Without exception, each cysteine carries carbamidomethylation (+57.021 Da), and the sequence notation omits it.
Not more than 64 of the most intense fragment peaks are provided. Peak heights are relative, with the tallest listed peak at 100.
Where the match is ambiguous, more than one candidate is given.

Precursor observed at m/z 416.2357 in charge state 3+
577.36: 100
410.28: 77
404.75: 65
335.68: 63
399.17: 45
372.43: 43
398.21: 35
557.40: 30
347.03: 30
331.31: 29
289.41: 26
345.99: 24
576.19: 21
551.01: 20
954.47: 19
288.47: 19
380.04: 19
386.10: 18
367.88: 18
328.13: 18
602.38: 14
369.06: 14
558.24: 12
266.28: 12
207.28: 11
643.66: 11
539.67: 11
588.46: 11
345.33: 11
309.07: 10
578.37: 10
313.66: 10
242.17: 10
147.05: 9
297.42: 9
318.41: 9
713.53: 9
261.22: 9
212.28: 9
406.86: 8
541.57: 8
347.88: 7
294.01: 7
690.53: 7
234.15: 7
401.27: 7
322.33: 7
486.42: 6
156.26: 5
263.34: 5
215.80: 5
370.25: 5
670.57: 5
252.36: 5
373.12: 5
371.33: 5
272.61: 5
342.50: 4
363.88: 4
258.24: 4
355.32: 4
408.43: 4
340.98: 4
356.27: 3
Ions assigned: 147.05 is y1; 242.17 is b2; 289.41 is y5^2; 335.68 is b6^2; 345.99 is y6^2; 347.03 is y3; 372.43 is y7-18^2; 386.10 is b7^2; 410.28 is p-18^3; 486.42 is b4; 551.01 is b10^2 or y10-18^2; 557.40 is b5; 558.24 is b5 iso1; 577.36 is y5; 578.37 is y5 iso1; 670.57 is b6; 690.53 is y6
Possible sequences:
* KLEDAITETVK [98%]
Modifications: none; Share of listed intensity explained: 46%; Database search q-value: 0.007; From protein: Transcriptional coregulator SSA1 (M408DRAFT_14736, A0A0C2X286); Protein positions: 567-577; Precursor neutral mass: 1245.685 Da; Residues whose order the peaks leave open: K1-L2, E3-D4, T9-V10

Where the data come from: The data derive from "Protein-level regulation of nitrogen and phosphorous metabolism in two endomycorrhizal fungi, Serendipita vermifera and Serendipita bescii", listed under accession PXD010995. The sample originates from Serendipita vermifera MAFF 305830. For digestion, trypsin was used. Fragment m/z values are accurate only to about 0.5.